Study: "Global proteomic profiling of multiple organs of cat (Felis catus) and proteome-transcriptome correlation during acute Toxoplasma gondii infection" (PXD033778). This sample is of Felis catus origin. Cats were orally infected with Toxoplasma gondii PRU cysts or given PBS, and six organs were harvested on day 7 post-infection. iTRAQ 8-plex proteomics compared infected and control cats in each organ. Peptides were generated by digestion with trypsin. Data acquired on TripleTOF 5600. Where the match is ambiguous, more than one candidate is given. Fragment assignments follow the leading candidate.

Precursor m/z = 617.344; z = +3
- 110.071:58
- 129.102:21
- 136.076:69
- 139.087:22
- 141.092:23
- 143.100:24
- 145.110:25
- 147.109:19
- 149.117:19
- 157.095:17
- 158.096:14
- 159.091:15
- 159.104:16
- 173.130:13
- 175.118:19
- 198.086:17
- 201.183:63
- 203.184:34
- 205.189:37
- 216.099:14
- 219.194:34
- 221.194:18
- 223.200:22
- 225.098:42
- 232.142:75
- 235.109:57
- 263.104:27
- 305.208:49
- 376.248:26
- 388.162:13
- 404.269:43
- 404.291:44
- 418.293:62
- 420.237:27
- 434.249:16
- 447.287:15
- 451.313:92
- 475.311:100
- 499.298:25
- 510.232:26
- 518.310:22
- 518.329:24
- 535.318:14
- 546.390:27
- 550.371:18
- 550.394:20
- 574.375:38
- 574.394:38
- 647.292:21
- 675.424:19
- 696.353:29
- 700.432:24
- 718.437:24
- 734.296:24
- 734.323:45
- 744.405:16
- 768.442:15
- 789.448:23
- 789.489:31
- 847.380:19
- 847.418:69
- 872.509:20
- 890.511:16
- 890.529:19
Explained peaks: {"y1 +R": 175.118, "y2 +G": 232.142, "y4 +YD": 510.232, "y5 +H": 647.292, "y6 +S": 734.323, "y7 +I": 847.418, "b1 +[+304.2054]-L": 418.293, "b2 +G": 475.311, "b3 +V": 574.394, "b4 +T": 675.424, "b5 +N": 789.489, "b6 +T": 890.529, "b6-H2O": 872.509, "a3": 546.390, "int SHY": 388.162, "immonium H": 110.071, "immonium Y": 136.076}
Best hit: [+304.2054]-LGVTNTIISHYDGR (very strong, 99%)
Calculated monoisotopic mass: 1849.0001 Da
Share of listed intensity explained: 36%
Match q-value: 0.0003
Neutral mass: 1849.010 Da
Stretches of unproven order: Y11-D12